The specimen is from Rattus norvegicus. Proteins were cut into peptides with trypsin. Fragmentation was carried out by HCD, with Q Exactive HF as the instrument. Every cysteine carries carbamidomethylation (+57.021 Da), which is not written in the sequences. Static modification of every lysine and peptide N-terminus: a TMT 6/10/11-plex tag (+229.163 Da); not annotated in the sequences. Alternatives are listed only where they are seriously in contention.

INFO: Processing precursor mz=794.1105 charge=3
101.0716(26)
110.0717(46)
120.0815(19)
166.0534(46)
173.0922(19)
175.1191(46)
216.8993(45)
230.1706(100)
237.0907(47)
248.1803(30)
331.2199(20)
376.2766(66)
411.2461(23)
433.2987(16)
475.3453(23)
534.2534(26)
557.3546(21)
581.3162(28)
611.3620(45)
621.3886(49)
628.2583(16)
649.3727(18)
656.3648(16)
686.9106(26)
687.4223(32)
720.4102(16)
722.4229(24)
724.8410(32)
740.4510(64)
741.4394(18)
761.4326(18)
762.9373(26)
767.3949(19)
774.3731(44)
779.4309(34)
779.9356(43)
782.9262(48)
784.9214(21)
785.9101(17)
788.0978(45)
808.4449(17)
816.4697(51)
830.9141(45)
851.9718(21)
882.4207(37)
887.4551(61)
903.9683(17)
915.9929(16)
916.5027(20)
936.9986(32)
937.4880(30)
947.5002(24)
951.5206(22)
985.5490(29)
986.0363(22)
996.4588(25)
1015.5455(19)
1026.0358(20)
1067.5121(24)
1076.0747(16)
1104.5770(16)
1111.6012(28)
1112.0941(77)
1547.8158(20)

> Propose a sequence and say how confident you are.
TATALEMPDRENTFVVK (0.90)

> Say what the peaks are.
120.0815	F immonium
230.1706	cleaved tag
331.2199	b1
376.2766	y1
475.3453	y2
611.3620	y8^2+
687.4223	b5
782.9262	y11^2+
788.0978	precursor-H2O^3+
816.4697	b6
903.9683	y13^2+
947.5002	b7
1547.8158	y11-NH3

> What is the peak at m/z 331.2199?
m/z 331.2199 represents b1, namely the first residue (T), charge 1+.

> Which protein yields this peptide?
SH2B adapter protein 1 (Sh2b1, Q62985), residues 331 to 347 (shared; other genes: 1).